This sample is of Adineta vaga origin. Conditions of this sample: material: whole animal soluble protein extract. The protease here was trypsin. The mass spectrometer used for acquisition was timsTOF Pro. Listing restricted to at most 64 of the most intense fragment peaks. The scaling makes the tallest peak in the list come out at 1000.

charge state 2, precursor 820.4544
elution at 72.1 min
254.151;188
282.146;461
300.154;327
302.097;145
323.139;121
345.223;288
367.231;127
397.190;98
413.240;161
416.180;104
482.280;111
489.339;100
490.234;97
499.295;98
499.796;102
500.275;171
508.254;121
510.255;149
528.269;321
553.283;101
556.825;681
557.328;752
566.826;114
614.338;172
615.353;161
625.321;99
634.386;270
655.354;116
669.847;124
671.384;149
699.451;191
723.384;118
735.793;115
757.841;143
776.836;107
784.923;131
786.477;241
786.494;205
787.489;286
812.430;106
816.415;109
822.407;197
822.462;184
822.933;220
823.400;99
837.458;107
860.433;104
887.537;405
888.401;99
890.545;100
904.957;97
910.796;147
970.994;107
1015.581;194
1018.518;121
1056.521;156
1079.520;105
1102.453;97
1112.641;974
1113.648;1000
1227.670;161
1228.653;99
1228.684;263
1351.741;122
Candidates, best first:
1. EGLIDPQTSIQIGIR (0.99)
Modifications: none | Chemical formula: C71H122N20O24 | Calculated monoisotopic mass: 1638.8941 Da | Error: +0.1 ppm | Intensity explained: 54% | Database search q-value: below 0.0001 | Measured neutral mass: 1638.894 Da | Residues whose order the peaks leave open: E1-L3, I10-I12, G13-R15
Peak annotations: b3-H2O at 282.146 | b3 at 300.154 | y3 at 345.223 | b4 at 413.240 | y9-H2O 2+ at 499.295 | y9-H2O 2+ isotope at 499.796 | a5 at 500.275 | b5-H2O at 510.255 | b5 at 528.269 | y10 2+ at 556.825 | y10 2+ isotope at 557.328 | y11 2+ at 614.338 | b6 at 625.321 | y6 at 699.451 | y7 at 786.477 | y8 at 887.537 | y9 at 1015.581 | y10 at 1112.641 | y10 isotope at 1113.648 | y11 at 1227.670